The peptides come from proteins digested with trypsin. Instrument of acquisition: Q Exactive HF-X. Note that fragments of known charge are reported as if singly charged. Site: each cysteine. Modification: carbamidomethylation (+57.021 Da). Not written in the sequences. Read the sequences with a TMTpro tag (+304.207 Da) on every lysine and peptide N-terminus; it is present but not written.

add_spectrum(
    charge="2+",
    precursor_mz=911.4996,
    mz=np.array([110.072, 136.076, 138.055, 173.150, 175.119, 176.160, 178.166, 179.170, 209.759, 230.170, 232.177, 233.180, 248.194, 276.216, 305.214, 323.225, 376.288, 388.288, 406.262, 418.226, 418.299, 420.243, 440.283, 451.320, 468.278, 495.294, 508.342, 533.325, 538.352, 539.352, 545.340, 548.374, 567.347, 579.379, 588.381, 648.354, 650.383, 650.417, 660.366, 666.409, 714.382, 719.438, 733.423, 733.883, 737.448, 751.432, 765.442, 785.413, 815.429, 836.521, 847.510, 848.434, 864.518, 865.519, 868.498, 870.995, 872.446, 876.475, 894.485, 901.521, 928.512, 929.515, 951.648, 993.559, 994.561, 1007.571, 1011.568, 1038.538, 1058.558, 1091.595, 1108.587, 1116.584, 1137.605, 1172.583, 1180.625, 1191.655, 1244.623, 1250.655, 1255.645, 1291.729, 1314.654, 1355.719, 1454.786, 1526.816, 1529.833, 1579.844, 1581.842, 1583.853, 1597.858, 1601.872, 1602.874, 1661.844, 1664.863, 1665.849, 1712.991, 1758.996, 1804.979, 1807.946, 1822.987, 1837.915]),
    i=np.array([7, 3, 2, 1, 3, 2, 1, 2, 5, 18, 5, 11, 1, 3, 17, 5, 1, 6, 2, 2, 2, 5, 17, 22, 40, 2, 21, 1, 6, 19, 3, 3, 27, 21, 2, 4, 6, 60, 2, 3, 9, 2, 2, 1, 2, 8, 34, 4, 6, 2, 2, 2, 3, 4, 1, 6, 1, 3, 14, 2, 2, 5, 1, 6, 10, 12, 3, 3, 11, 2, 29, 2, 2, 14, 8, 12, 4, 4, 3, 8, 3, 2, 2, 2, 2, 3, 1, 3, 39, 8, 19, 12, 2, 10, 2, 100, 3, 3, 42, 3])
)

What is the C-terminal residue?
Lysine, i.e. K.

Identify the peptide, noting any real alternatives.
* YVM[+15.9949]TLEN[+0.9840]AAGK | 99%

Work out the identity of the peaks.
451.320 → y1
508.342 → y2
579.379 → y3
650.417 → y4
765.442 → y5
894.485 → y6
1007.571 → y7
1255.645 → y9
468.278 → b1
567.347 → b2
714.382 → b3
815.429 → b4
928.512 → b5
1172.583 → b7
1314.654 → b9
876.475 → y6-H2O
1091.595 → y8-NH3
1191.655 → y9-CH4SO
650.383 → b3-CH4SO
751.432 → b4-CH4SO
864.518 → b5-CH4SO
993.559 → b6-CH4SO
1108.587 → b7-CH4SO
1250.655 → b9-CH4SO
440.283 → a1
539.352 → a2
136.076 → immonium Y
305.214 → cleaved tag

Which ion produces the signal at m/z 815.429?
Assignment for m/z 815.429: b4, i.e. the first 4 residues (YVMT), charge 1+.

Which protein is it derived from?
Titin (TTN, A0A9F5I8Y1), residues 20139 to 20149.